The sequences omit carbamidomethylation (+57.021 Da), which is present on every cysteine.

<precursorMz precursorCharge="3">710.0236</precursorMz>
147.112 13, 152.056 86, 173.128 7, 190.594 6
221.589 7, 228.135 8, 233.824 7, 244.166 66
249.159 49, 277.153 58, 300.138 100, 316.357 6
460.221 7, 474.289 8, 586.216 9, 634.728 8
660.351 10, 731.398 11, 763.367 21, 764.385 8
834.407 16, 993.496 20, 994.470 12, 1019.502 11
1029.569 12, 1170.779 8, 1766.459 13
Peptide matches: {"TRDLGGYATTVDFADAVIDK": "90%"}
Mods: none; Theoretical neutral mass: 2127.0484 Da; Error: +0.3 ppm; Intensity explained: 17%; Organism: Caenorhabditis elegans; Precursor neutral mass: 2127.049 Da; Order not shown by the fragments: T1-Y7, T9-V11, D12-F13, D15-A16, V17-D19
Fragment matches:
147.11: y1+
474.29: y4+
660.35: y6+
731.40: y7+
993.50: y9+
763.37: b7+
834.41: b8+

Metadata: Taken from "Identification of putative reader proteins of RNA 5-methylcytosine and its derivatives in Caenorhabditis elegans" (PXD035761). Taxonomy: Caenorhabditis elegans. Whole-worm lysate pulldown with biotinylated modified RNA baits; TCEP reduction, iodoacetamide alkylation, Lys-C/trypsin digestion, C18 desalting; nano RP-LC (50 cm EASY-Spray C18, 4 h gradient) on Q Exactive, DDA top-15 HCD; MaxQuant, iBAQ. Cleaved with trypsin. Run on Q Exactive. Charge deconvolution was applied to those fragments whose charge was readable.